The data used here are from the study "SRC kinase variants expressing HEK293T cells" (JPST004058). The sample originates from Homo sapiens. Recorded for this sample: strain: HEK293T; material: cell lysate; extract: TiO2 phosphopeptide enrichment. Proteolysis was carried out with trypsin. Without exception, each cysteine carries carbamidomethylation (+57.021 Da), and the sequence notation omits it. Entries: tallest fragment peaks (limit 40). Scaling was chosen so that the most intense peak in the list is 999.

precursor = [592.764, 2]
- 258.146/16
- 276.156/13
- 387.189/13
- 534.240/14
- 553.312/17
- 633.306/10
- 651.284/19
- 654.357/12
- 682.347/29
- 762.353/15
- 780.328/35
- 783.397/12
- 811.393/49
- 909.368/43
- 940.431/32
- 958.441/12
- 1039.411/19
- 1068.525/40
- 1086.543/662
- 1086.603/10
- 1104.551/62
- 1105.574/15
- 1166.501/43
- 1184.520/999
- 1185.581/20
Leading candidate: RVS(ph)EVEEEK [probable]
Molecular formula: C45H78N13O22P
Monoisotopic mass: 1183.5122 Da
From protein: U4/U6.U5 tri-snRNP-associated protein 1 (SART1, O43290)
Position in protein: 446-454
Taxon: Homo sapiens
Observed mass: 1183.513 Da
Ion assignments:
- 258.146: y2-H2O
- 276.156: y2
- 387.189: y3-H2O
- 534.240: y4
- 553.312: b5-H3PO4
- 633.306: y5
- 651.284: b5
- 682.347: b6-H3PO4
- 762.353: y6
- 780.328: b6
- 811.393: b7-H3PO4
- 909.368: b7
- 940.431: b8-H3PO4
- 1184.520: precursor